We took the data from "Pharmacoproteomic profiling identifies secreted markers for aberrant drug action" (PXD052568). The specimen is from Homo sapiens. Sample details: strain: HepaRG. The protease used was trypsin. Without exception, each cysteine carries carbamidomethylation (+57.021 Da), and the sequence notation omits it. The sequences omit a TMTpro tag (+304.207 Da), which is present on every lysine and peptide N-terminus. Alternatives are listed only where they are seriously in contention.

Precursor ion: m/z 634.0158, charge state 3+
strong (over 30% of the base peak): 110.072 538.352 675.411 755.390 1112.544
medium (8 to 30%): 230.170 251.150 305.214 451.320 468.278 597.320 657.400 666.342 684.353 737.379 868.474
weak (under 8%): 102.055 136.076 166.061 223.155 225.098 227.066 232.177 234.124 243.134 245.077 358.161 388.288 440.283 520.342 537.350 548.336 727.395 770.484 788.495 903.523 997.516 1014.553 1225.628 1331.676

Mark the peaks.
y1 (451.320), y2 (538.352), y3 (675.411), y4 (788.495), y5 (903.523), b1 (468.278), b2 (597.320), b3 (684.353), b4 (755.390), b5 (868.474), b6 (997.516), b7 (1112.544), b8 (1225.628), y2-H2O (520.342), y3-H2O (657.400), y4-H2O (770.484), y6-H2O (1014.553), b3-H2O (666.342), b4-H2O (737.379), a1 (440.283), a4 (727.395), int. LH-CO (223.155), int. HS (225.098), int. ED-H2O (227.066), int. LE (243.134), int. ED (245.077), int. LH (251.150), int. LED (358.161), E immonium (102.055), H immonium (110.072), Y immonium (136.076), cleaved tag (305.214)

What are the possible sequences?
YESALEDLHSK
ID confidence: 99%

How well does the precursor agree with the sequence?
The mass error is +1.1 ppm, as the calculated m/z is 634.0151.